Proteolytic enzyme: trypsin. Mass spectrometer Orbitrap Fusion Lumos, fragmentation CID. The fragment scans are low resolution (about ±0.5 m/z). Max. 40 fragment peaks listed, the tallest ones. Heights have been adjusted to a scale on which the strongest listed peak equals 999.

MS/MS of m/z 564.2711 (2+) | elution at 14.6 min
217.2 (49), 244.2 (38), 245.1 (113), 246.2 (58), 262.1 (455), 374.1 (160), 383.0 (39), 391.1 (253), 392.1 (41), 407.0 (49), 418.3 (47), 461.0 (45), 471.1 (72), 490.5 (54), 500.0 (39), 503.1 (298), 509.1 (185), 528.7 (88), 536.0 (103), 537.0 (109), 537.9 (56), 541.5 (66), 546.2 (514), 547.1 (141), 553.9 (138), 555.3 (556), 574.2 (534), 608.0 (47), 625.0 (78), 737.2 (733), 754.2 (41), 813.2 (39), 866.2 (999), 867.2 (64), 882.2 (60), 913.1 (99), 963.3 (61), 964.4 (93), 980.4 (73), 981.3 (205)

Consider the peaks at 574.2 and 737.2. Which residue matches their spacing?
The spacing of 163.0 matches tyrosine (Y), whose residue mass is 163.1.

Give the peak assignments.
  374.1 y3+ +QVK
  503.1 y4+ +E
  574.2 y5+ +A
  737.2 y6+ +Y
  866.2 y7+ +E
  980.4 y8+ +N
  262.1 b2+ +FN
  391.1 b3+ +E
  553.9 b4+ +Y
  625.0 b5+ +A
  754.2 b6+ +E
  882.2 b7+ +Q
  981.3 b8+ +V
  245.1 b2-NH3+
  536.0 b4-H2O+
  537.0 b4-NH3+
  608.0 b5-NH3+
  964.4 b8-NH3+
  555.3 p-H2O++
  392.1 b3+ iso1
  867.2 y7+ iso1

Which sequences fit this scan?
FNEYAEQVK (confidence 0.99)

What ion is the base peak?
The signal at m/z 866.2 corresponds to y7+, namely the last 7 residues (EYAEQVK), charge 1+.